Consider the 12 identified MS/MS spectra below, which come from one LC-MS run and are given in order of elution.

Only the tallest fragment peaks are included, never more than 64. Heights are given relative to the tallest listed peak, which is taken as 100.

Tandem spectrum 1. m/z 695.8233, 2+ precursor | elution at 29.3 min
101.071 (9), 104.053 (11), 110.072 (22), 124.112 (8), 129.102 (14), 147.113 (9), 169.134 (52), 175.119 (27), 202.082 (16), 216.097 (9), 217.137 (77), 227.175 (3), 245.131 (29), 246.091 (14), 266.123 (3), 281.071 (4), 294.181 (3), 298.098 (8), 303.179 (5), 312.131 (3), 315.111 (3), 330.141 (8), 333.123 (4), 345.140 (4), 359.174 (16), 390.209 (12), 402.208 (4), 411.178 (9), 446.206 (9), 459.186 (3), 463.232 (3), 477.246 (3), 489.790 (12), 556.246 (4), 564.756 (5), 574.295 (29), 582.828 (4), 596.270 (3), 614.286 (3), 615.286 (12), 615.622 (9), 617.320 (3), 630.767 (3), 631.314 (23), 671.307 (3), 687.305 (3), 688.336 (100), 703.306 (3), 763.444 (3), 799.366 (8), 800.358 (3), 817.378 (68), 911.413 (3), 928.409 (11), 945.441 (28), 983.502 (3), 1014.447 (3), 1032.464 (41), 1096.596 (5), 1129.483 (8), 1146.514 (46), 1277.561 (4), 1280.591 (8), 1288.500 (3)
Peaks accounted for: 175.119 [y1], 303.179 [y2], 390.209 [y3], 477.246 [y4], 574.295 [y5], 631.314 [y6], 688.336 [y7], 817.378 [y8], 945.441 [y9], 1032.464 [y10], 1146.514 [y11], 1277.561 [y12], 245.131 [b2], 359.174 [b3], 446.206 [b4], 703.306 [b6], 614.286 [y6-NH3], 671.307 [y7-NH3], 799.366 [y8-H2O], 800.358 [y8-NH3], 928.409 [y9-NH3], 1129.483 [y11-NH3], 564.756 [y11-H2O++], 630.767 [y12-NH3++], 217.137 [a2], 687.305 [precursor-NH3++], 202.082 [NS internal], 216.097 [SQ internal], 246.091 [MN internal], 312.131 [NSQ-H2O internal], 315.111 [MNS-H2O internal], 330.141 [NSQ internal], 333.123 [MNS internal], 345.140 [SQE internal], 459.186 [NSQE internal], 101.071 [imm. Q], 104.053 [imm. M]
Suggested sequence: IMNSQEGGPSSQR, confident

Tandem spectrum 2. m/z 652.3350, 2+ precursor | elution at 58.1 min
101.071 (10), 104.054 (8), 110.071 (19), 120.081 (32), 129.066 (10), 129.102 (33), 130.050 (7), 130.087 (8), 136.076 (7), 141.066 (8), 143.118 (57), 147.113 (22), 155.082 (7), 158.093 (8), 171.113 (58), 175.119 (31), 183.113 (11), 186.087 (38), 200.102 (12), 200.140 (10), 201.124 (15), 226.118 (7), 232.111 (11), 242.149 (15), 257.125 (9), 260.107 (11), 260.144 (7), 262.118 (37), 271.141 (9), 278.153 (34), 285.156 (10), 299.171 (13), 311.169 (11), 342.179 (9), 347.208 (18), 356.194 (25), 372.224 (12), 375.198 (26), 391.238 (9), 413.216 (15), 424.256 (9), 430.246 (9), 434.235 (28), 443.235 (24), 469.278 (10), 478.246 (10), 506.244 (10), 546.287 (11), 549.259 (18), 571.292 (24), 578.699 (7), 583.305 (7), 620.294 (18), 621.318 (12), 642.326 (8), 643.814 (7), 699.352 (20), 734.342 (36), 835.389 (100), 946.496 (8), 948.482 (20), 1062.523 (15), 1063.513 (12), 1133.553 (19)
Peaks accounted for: 175.119 [y1], 347.208 [y3], 434.235 [y4], 549.259 [y5], 620.294 [y6], 734.342 [y7], 835.389 [y8], 948.482 [y9], 1062.523 [y10], 1133.553 [y11], 171.113 [b2], 242.149 [b3], 356.194 [b4], 469.278 [b5], 158.093 [y1-NH3], 143.118 [a2], 643.814 [precursor-NH3++], 186.087 [AN internal], 285.156 [VAN internal], 299.171 [ANI internal]
Suggested sequence: AVANITNADSATR, confident

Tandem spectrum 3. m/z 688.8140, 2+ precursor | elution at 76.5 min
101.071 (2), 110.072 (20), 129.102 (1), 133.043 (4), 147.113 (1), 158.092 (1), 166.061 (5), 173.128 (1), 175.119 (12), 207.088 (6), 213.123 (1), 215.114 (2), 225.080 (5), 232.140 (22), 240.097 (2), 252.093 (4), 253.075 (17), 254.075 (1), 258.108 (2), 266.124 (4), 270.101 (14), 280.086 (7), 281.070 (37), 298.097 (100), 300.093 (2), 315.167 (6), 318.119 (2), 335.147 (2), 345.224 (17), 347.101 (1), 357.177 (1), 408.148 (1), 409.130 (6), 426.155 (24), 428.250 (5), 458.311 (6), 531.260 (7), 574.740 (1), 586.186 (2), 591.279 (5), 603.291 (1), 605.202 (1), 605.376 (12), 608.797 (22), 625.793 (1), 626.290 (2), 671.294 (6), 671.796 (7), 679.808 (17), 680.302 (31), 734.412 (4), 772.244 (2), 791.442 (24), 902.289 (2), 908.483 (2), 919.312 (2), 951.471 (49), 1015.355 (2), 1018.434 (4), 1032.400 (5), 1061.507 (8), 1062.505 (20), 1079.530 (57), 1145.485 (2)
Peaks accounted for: 175.119 [y1], 232.140 [y2], 345.224 [y3], 458.311 [y4], 605.376 [y5], 734.412 [y6], 791.442 [y7], 951.471 [y8], 1079.530 [y9], 608.797 [y10++], 298.097 [b2], 426.155 [b3], 586.186 [b4], 772.244 [b6], 919.312 [b7], 1032.400 [b8], 1145.485 [b9], 158.092 [y1-NH3], 215.114 [y2-NH3], 1062.505 [y9-NH3], 531.260 [y9-H2O++], 280.086 [b2-H2O], 408.148 [b3-H2O], 409.130 [b3-NH3], 902.289 [b7-NH3], 133.043 [a1], 270.101 [a2], 679.808 [precursor-H2O++], 680.302 [precursor-NH3++], 266.124 [HQ internal], 347.101 [C(+57.02)GE internal], 101.071 [imm. Q], 110.072 [imm. H]
Suggested sequence: C(+57.02)HQC(+57.02)GEFIIGR, confident

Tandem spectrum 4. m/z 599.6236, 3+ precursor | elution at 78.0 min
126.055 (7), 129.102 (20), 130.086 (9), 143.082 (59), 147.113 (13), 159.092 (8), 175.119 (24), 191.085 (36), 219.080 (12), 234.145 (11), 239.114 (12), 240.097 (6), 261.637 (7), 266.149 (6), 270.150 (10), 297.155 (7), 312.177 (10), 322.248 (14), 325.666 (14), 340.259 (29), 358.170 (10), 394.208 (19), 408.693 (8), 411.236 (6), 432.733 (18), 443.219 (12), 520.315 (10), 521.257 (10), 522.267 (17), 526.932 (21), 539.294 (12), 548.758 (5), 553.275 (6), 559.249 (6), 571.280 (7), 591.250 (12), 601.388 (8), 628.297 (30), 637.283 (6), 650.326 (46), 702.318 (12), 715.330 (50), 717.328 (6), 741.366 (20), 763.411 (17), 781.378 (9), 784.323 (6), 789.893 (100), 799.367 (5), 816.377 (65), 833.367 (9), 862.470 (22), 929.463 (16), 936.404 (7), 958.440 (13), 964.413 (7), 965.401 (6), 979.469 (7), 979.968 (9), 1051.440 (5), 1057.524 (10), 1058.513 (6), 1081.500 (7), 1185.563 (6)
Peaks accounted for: 175.119 [y1], 312.177 [y2], 443.219 [y3], 571.280 [y4], 628.297 [y5], 715.330 [y6], 358.170 [y6++], 816.377 [y7], 408.693 [y7++], 929.463 [y8], 1057.524 [y9], 741.366 [y13++], 789.893 [y14++], 526.932 [y14+++], 219.080 [b2], 781.378 [y14-NH3++], 191.085 [a2], 266.149 [PPA internal], 297.155 [PAQ internal], 394.208 [PPAQ internal], 522.267 [PPAQQ internal], 553.275 [PAQQQ internal], 650.326 [PPAQQQ internal]
Suggested sequence: SMPPAQQQITSGQMHR, confident

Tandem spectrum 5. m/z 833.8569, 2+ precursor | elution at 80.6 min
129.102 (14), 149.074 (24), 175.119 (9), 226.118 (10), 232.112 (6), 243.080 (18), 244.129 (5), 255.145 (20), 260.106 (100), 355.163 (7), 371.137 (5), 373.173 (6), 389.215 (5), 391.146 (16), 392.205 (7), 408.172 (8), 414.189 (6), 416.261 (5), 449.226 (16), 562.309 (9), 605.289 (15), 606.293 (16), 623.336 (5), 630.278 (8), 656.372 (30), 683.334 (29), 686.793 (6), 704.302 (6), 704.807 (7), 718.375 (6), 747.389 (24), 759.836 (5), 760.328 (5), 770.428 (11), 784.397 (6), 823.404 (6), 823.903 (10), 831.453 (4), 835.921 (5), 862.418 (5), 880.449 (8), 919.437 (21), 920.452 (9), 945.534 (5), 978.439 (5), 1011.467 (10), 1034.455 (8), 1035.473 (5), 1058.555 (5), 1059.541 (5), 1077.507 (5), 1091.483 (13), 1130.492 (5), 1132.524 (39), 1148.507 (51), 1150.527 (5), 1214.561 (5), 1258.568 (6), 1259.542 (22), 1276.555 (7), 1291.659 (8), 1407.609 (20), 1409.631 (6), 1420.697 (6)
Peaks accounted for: 255.145 [y2], 392.205 [y3], 449.226 [y4], 562.309 [y5], 747.389 [y8], 862.418 [y9], 919.437 [y10], 1034.455 [y11], 1091.483 [y12], 1148.507 [y13], 1276.555 [y14], 1407.609 [y15], 704.302 [y15++], 260.106 [b2], 391.146 [b3], 1130.492 [y13-H2O], 1258.568 [y14-H2O], 1259.542 [y14-NH3], 630.278 [y14-NH3++], 243.080 [b2-NH3], 232.112 [a2], 704.807 [y15++ isotope]
Suggested sequence: MQMQGGDGDGGALGHHV, confident

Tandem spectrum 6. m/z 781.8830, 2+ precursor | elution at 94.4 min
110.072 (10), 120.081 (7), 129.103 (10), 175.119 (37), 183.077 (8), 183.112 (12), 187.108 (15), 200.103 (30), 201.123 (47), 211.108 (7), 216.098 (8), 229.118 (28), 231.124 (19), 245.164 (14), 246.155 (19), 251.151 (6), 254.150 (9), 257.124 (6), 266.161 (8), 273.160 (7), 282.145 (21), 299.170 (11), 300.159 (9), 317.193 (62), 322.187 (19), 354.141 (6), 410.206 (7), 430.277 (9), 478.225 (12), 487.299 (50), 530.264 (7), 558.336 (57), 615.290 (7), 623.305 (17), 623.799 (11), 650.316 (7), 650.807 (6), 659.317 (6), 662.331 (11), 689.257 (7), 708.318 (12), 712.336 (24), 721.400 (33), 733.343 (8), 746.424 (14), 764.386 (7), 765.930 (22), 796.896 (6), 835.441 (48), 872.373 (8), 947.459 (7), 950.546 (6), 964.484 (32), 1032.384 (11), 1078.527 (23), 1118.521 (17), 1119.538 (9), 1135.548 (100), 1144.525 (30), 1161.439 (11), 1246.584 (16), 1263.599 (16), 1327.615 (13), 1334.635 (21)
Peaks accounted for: 175.119 [y1], 246.155 [y2], 317.193 [y3], 430.277 [y4], 487.299 [y5], 558.336 [y6], 721.400 [y7], 835.441 [y8], 964.484 [y9], 1078.527 [y10], 1135.548 [y11], 1263.599 [y12], 1334.635 [y13], 229.118 [b2], 300.159 [b3], 947.459 [y9-NH3], 1118.521 [y11-NH3], 623.305 [y12-H2O++], 623.799 [y12-NH3++], 659.317 [y13-NH3++], 211.108 [b2-H2O], 282.145 [b3-H2O], 410.206 [b4-H2O], 201.123 [a2], 200.103 [AQ internal], 257.124 [AQG internal], 299.170 [VAQ internal]
Suggested sequence: EVAQGNENYAGIAAR, confident

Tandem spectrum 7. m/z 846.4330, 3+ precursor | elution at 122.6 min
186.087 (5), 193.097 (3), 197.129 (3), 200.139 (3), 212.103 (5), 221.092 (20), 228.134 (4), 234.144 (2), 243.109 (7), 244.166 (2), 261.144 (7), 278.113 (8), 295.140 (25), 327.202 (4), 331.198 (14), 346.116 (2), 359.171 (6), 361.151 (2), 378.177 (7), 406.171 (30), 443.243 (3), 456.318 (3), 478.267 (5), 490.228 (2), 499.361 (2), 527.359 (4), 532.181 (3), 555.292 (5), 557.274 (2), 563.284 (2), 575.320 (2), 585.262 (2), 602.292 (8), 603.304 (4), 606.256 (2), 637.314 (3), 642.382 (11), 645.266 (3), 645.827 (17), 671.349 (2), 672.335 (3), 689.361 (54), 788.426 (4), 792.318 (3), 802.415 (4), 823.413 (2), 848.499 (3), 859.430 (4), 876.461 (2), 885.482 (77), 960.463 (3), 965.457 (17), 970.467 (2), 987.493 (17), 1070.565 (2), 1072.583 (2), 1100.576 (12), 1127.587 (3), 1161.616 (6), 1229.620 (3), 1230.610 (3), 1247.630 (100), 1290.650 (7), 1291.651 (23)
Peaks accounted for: 234.144 [y2], 331.198 [y3], 478.267 [y4], 689.361 [y6], 788.426 [y7], 885.482 [y8], 443.243 [y8++], 1070.565 [y10], 1127.587 [y11], 1290.650 [y12], 645.827 [y12++], 1247.630 [b11], 671.349 [y6-H2O], 672.335 [y6-NH3], 555.292 [y11-H2O++], 637.314 [y12-NH3++], 1229.620 [b11-H2O], 1230.610 [b11-NH3], 186.087 [GQ internal], 193.097 [YG-CO internal], 197.129 [PV internal], 212.103 [PN internal], 221.092 [YG internal], 243.109 [GGQ internal], 278.113 [YGG internal], 359.171 [PNF internal], 406.171 [YGGQ internal], 490.228 [PGAYT internal]
Suggested sequence: (+43.01)-LC(+57.02)PGAYTVTIKYGGQPVPNFPSK, probable

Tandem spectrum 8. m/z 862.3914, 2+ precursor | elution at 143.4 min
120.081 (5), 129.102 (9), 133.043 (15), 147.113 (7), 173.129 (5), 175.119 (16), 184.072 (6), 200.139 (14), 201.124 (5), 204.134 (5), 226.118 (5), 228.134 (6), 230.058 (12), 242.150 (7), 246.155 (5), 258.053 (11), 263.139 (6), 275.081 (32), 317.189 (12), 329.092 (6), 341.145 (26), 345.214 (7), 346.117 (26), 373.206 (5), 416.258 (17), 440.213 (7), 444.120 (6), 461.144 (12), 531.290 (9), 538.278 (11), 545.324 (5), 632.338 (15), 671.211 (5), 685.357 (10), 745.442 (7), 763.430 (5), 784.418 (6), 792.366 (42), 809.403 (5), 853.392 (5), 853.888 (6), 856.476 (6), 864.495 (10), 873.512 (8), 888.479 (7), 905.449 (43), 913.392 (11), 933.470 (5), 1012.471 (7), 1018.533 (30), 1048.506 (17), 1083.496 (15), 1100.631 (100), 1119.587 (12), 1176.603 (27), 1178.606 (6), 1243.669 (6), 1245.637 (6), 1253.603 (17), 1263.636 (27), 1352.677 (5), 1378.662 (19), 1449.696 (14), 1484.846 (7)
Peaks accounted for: 175.119 [y1], 246.155 [y2], 317.189 [y3], 416.258 [y4], 531.290 [y5], 632.338 [y6], 792.366 [y7], 905.449 [y8], 1018.533 [y9], 1119.587 [y10], 1176.603 [y11], 1263.636 [y12], 1378.662 [y13], 1449.696 [y14], 275.081 [b2], 346.117 [b3], 461.144 [b4], 258.053 [b2-NH3], 329.092 [b3-NH3], 444.120 [b4-NH3], 133.043 [a1], 853.392 [precursor-H2O++], 242.150 [VAA internal], 853.888 [precursor-H2O++ isotope]
Suggested sequence: C(+57.02)NADSGTLLC(+57.02)TDVAAR, confident

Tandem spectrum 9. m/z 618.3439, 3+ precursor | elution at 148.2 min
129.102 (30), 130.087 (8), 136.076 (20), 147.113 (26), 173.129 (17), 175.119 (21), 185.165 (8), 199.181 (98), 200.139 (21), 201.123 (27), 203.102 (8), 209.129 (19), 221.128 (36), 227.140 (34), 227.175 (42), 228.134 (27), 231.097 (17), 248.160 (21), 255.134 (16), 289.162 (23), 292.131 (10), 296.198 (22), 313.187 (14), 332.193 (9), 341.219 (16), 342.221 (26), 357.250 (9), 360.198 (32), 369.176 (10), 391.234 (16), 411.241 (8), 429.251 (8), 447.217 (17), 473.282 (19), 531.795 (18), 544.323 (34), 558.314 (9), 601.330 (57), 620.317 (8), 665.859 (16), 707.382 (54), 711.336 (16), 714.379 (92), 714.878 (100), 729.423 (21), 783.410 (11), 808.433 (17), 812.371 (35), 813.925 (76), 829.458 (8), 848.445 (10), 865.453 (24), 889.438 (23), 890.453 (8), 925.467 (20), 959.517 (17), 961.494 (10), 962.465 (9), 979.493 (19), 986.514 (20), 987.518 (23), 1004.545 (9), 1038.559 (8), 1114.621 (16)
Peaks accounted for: 175.119 [y1], 601.330 [y5], 729.423 [y6], 1114.621 [y11], 714.379 [y14++], 813.925 [y17++], 227.175 [b2], 199.181 [a2], 313.187 [IAGA internal], 714.878 [y14++ isotope]
Suggested sequence: LIAGAPSEGSGALKPELSR, probable

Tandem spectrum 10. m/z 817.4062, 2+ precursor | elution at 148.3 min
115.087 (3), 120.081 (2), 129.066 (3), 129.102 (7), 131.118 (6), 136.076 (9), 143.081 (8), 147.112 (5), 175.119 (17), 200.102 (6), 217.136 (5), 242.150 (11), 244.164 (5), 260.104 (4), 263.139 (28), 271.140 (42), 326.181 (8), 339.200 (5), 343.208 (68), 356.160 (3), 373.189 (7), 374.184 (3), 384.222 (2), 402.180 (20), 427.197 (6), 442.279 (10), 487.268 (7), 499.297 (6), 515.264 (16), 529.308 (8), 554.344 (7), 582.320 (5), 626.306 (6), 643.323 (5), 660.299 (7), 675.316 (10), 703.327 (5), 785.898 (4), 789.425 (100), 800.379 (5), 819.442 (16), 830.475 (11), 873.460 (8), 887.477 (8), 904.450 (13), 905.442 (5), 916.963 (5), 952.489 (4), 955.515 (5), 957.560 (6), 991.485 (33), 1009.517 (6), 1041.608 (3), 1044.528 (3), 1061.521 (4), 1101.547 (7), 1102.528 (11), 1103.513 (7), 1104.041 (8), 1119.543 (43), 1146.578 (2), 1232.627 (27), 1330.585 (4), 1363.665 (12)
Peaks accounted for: 175.119 [y1], 343.208 [y3], 442.279 [y4], 529.308 [y5], 789.425 [y7], 904.450 [y8], 991.485 [y9], 1119.543 [y10], 1232.627 [y11], 1363.665 [y12], 143.081 [b2], 271.140 [b3], 402.180 [b4], 515.264 [b5], 643.323 [b6], 326.181 [y3-NH3], 115.087 [a2], 374.184 [a4], 487.268 [a5], 200.102 [AQ internal], 242.150 [LQ internal], 260.104 [QM internal], 373.189 [QML internal], 136.076 [imm. Y]
Suggested sequence: AAQMLQSDPYSVPAR, confident

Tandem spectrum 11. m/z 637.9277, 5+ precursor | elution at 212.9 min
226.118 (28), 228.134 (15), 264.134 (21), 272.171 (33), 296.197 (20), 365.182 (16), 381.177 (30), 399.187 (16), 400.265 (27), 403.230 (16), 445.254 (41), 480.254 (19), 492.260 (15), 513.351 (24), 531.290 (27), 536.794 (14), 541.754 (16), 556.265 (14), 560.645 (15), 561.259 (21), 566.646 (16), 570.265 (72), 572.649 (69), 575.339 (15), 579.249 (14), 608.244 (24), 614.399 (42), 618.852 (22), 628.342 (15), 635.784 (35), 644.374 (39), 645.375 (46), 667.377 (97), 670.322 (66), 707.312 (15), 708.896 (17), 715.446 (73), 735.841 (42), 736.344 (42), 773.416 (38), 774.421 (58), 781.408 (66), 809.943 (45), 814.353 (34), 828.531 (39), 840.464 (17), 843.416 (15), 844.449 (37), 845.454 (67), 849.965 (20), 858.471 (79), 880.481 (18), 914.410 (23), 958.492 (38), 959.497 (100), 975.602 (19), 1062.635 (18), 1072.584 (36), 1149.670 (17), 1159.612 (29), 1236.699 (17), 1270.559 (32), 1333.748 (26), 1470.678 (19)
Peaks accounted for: 272.171 [y2], 400.265 [y3], 513.351 [y4], 614.399 [y5], 715.446 [y6], 828.531 [y7], 975.602 [y8], 1062.635 [y9], 1149.670 [y10], 575.339 [y10++], 1236.699 [y11], 618.852 [y11++], 1333.748 [y12], 667.377 [y12++], 445.254 [y12+++], 809.943 [y15++], 858.471 [y16++], 572.649 [y16+++], 670.322 [b13++], 1470.678 [b14], 735.841 [b14++], 708.896 [y13-H2O++], 226.118 [PQ internal], 736.344 [b14++ isotope]
Suggested sequence: SIGPAESHPHTPQMPPSTPSSSFLTTLKPR, probable
Probably co-isolated: LSLNAELQLDR, 2+, precursor 636.35. Ions: 403.230 [y3], 531.290 [y4], 644.374 [y5], 773.416 [y6], 844.449 [y7], 958.492 [y8]

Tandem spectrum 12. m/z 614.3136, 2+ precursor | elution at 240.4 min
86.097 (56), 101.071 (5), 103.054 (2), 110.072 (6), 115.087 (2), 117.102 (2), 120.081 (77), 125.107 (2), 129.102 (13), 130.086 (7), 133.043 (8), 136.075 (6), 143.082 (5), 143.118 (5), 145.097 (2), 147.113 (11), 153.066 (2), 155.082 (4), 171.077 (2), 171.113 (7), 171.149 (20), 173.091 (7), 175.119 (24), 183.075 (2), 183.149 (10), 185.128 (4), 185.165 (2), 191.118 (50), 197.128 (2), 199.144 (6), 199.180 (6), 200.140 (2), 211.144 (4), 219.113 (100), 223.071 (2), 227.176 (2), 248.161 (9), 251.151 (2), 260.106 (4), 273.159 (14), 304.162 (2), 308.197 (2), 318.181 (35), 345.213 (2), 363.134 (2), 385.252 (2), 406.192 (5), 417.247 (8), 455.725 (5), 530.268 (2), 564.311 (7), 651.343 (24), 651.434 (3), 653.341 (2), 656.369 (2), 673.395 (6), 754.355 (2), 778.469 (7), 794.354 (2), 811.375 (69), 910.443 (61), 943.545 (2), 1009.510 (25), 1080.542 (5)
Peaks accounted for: 175.119 [y1], 304.162 [y2], 564.311 [y4], 651.343 [y5], 406.192 [y6++], 910.443 [y7], 455.725 [y7++], 1009.510 [y8], 1080.542 [y9], 219.113 [b2], 318.181 [b3], 417.247 [b4], 811.375 [b7], 794.354 [y6-NH3], 191.118 [a2], 143.118 [AV-CO internal], 171.113 [AV internal], 171.149 [VV-CO internal], 199.144 [VV internal], 260.106 [VC(+57.02) internal], 86.097 [imm. L/I], 120.081 [imm. F], 133.043 [imm. C(cam)]
Suggested sequence: FAVVC(+57.02)SFLER, confident

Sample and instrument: The sample was obtained from Homo sapiens. Conditions of this sample: material: peripheral blood mononuclear cell nuclear extract; treatment: none (nuclear proteome); extract: nuclear extract, FASP digest; method: label-free, SAX fractionation; fraction: SAX pH 11. Tandem mass spectra were obtained by HCD.